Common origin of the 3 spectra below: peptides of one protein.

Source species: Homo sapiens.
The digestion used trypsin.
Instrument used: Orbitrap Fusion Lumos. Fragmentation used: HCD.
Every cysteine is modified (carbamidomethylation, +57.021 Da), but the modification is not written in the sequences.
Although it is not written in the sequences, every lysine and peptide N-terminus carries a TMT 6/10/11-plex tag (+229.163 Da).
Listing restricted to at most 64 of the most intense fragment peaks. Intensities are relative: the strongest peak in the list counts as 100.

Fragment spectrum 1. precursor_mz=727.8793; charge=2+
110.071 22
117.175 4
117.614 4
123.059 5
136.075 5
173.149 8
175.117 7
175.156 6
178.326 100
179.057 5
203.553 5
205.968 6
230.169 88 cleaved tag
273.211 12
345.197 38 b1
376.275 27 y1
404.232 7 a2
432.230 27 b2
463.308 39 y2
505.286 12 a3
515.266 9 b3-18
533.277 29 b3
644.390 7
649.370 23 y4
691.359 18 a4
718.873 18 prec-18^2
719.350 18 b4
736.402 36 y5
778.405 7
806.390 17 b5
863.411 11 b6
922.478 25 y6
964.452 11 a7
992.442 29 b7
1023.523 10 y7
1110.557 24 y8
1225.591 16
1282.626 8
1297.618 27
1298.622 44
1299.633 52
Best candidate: N[Deamidated]STWSGESK
Confidence: 99%
Also possible: nothing close

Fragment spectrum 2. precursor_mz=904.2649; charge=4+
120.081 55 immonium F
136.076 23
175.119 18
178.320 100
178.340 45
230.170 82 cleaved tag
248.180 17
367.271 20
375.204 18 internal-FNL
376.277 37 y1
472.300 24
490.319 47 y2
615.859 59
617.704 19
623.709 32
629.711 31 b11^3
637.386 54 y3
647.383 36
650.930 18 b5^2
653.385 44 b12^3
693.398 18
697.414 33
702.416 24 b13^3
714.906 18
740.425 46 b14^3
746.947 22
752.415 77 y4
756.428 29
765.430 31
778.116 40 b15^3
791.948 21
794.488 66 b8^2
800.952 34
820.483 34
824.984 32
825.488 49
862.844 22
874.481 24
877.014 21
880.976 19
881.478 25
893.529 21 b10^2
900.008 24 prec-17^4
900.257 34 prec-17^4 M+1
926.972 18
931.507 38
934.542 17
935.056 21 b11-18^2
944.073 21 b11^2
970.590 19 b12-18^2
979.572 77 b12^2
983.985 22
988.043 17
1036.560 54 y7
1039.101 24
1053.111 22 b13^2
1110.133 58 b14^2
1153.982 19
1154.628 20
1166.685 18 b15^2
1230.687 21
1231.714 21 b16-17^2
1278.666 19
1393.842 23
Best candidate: KQKVEGTEPTTAFNLFVGNLN[Deamidated]FNK
Confidence: 98%
Also possible: nothing close

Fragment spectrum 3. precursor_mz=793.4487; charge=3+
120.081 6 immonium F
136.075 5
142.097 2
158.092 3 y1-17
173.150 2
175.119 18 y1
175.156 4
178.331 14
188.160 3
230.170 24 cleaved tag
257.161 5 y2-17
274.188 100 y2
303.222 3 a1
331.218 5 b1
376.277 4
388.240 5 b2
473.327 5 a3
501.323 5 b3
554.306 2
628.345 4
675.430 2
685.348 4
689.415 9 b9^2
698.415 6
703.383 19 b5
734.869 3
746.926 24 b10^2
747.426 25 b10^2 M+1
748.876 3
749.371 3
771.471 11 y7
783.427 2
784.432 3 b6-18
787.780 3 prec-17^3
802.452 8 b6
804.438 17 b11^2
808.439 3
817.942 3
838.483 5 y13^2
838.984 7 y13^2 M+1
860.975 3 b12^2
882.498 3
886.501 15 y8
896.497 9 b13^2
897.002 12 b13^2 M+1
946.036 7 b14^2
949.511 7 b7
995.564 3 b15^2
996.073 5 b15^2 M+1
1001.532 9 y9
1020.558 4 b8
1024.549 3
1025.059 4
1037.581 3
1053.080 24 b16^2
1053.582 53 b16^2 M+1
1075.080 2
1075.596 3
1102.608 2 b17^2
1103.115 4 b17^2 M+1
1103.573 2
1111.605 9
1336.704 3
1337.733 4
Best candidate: TGISDVFAKN[Deamidated]DLAVVDVR
Confidence: 99%
Also possible: nothing close

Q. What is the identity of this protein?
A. Nucleolin (NCL, P19338).

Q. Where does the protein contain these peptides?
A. KQKVEGTEPTTAFNLFVGNLNFNK (295-318), TGISDVFAKNDLAVVDVR (325-342), NSTWSGESK (478-486).

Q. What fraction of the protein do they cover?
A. Coverage 7% (51/710 residues).